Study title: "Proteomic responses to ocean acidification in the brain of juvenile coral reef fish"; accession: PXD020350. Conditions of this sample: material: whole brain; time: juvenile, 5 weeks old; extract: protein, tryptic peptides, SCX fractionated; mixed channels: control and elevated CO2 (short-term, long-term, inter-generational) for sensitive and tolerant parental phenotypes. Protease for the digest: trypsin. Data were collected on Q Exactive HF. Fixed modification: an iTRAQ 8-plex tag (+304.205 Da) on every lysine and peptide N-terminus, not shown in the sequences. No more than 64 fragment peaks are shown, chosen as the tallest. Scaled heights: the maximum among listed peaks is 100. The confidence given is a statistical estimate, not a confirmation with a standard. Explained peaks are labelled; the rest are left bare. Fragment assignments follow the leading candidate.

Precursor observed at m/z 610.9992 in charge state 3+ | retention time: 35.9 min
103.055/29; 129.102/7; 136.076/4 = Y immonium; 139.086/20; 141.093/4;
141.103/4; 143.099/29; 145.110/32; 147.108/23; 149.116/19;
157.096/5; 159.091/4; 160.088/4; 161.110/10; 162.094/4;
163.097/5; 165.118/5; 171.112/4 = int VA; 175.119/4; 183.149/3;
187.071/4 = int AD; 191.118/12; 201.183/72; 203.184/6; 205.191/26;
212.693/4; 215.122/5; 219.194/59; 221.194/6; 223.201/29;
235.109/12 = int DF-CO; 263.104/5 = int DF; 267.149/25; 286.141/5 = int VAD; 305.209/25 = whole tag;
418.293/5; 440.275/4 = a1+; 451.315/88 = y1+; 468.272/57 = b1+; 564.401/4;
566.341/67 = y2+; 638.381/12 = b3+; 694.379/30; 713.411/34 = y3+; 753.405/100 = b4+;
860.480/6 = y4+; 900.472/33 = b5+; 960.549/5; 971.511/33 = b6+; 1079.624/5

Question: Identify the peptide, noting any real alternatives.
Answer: YVADFAFFDK [firm]

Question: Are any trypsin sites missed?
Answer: It has none.

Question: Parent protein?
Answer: Potassium inwardly rectifying channel subfamily J member 10a (A0A3Q1FNE8), residues 359 to 368 (shared; other genes: 1).

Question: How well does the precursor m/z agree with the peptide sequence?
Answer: The theoretical m/z is 611.0011, which gives an error of -3.0 ppm.

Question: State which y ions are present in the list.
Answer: y1, y2, y3 and y4.